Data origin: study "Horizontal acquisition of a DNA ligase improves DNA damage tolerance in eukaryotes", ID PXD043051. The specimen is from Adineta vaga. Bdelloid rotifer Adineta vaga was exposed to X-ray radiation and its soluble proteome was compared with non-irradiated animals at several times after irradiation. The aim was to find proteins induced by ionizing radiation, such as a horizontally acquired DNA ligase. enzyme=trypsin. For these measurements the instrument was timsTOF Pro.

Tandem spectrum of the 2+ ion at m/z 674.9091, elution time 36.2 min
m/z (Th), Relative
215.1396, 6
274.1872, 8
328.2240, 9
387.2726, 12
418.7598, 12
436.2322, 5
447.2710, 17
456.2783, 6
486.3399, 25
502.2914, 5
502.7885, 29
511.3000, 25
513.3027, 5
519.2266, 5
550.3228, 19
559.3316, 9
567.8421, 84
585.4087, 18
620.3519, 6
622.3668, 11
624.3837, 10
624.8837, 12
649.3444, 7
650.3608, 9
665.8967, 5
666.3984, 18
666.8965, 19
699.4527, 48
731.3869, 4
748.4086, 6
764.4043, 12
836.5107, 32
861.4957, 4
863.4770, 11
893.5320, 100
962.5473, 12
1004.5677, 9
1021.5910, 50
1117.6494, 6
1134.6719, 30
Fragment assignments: y2 +VR (274.1872), y3 +I (387.2726), y4 +V (486.3399), y5 +V (585.4087), y6 +N (699.4527), y7 +H (836.5107), y7(2+) (418.7598), y8 +G (893.5320), y8(2+) (447.2710), y9 +Q (1021.5910), y9(2+) (511.3000), y10 +L (1134.6719), y10(2+) (567.8421), y11(2+) +I (624.3837), b2 +TI (215.1396), b3 +L (328.2240), b4 +Q (456.2783), b5 +G (513.3027), b6 +H (650.3608), b7 +N (764.4043), b8 +V (863.4770), b9 +V (962.5473), y9-17 (1004.5677), y9-17(2+) (502.7885), y10-17 (1117.6494), y10-17(2+) (559.3316), a6 (622.3668), parent-18(2+) (665.8967), parent-17(2+) (666.3984), internal LQGH (436.2322), y11(2+) 13C (624.8837), parent-17(2+) 13C (666.8965)
Peptide call: TILQGHNVVIVR (prob. 99%)
Modifications: none | Molecular formula: C60H105N19O16 | Calculated monoisotopic mass: 1347.7987 Da | Precursor mass error: +3.7 ppm | Share of listed intensity explained: 92% | Bond coverage: 10 of 11